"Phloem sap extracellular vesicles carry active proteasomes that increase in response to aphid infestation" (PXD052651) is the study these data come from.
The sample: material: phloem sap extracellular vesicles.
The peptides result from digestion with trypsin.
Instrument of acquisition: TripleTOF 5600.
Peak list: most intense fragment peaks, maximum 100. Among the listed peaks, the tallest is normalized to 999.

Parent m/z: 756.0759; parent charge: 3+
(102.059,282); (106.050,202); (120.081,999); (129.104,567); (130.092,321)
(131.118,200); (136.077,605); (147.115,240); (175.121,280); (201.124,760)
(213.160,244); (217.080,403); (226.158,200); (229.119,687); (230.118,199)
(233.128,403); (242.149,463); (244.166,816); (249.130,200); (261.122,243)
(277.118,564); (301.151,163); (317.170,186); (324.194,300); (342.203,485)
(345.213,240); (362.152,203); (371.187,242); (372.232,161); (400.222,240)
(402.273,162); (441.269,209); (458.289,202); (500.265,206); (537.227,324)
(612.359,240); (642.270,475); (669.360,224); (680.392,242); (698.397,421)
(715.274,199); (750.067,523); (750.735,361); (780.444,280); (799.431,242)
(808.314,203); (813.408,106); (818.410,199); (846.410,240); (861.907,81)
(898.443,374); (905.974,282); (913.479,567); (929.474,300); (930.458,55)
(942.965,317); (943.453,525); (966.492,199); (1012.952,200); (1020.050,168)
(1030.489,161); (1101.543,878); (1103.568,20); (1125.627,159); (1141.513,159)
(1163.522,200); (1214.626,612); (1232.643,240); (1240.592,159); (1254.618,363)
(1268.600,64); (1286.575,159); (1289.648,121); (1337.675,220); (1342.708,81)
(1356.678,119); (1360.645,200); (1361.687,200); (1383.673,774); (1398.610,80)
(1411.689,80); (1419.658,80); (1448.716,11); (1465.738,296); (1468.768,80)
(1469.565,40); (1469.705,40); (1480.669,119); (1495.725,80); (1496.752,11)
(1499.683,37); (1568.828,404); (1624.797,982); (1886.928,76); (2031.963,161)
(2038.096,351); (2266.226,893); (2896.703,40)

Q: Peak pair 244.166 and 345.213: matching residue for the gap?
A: Difference 101.047, in line with threonine (T) (residue mass 101.048).

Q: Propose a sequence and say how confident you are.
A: {"EVLVKEPEKLGDENIDITPK": "near certain, 99%"}

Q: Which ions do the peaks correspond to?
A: 147.115 y1, 244.166 y2, 345.213 y3, 458.289 y4, 1101.543 y10, 1214.626 y11, 1342.708 y12, 1568.828 y14, 913.479 y16++, 2038.096 y18, 229.119 b2, 342.203 b3, 441.269 b4, 698.397 b6, 669.360 b12++, 129.104 y1-H2O, 324.194 b3-H2O, 680.392 b6-H2O, 201.124 a2, 750.067 p-H2O+++, 2266.226 p

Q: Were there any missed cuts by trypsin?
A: 2 (after K5 and K9).

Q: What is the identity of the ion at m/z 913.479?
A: m/z 913.479 is due to y16++, that is, the last 16 residues (KEPEKLGDENIDITPK), charge 2+.

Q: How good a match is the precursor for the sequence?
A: The m/z should be 756.0774 in theory, so the error is -2.0 ppm.